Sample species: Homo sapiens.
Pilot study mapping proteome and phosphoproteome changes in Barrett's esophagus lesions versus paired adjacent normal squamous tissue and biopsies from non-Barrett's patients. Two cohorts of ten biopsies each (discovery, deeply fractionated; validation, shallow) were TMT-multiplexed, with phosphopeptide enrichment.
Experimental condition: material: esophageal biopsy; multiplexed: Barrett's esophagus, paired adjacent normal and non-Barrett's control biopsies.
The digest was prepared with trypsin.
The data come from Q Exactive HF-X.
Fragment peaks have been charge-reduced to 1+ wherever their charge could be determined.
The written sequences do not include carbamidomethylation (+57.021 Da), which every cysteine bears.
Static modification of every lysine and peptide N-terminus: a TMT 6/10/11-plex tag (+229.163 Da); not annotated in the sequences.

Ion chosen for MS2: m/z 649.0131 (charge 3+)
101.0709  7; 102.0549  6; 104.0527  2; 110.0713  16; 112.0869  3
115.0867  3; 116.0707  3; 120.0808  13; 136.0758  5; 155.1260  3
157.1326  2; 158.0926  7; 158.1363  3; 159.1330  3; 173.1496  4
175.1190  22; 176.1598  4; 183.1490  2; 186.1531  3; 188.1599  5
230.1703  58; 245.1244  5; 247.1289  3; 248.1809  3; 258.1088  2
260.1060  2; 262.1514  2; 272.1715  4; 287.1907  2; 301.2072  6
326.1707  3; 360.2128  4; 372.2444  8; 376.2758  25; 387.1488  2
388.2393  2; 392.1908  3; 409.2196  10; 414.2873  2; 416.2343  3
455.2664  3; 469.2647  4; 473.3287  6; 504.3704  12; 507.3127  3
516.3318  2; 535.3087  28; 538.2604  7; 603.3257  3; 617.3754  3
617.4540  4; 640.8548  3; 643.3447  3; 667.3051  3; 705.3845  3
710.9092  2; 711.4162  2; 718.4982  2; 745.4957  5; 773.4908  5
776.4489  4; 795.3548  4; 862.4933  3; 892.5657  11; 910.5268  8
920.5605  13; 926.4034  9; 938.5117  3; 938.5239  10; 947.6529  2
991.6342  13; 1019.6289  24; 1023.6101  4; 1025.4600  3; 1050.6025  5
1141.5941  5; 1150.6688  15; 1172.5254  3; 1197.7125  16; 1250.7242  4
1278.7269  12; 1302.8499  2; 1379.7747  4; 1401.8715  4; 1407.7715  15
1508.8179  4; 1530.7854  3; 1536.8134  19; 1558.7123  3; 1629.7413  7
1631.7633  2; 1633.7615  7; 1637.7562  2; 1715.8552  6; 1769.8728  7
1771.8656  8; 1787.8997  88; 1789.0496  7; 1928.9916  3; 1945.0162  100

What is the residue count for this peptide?
The peptide is 12 residues long.

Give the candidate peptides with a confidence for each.
GEKFVMQEEFSR
Confidence: 0.99

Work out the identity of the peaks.
175.1190,y(1)+
262.1514,y(2)+
409.2196,y(3)+
538.2604,y(4)+
667.3051,y(5)+
926.4034,y(7)+
287.1907,b(1)+
416.2343,b(2)+
773.4908,b(3)+
920.5605,b(4)+
1019.6289,b(5)+
1150.6688,b(6)+
1278.7269,b(7)+
1407.7715,b(8)+
1536.8134,b(9)+
158.0926,y(1)-NH3+
245.1244,y(2)-NH3+
392.1908,y(3)-NH3+
388.2393,a(2)+
745.4957,a(3)+
892.5657,a(4)+
991.6342,a(5)+
1379.7747,a(8)+
1508.8179,a(9)+
1945.0162,precursor+
387.1488,QEE internal
101.0709,Imm-Q
102.0549,Imm-E
104.0527,Imm-M
112.0869,Imm-R-NH3
120.0808,Imm-F
230.1703,cleaved tag

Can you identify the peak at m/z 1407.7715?
m/z 1407.7715 = b(8)+; the first 8 residues (GEKFVMQE), charge 1+.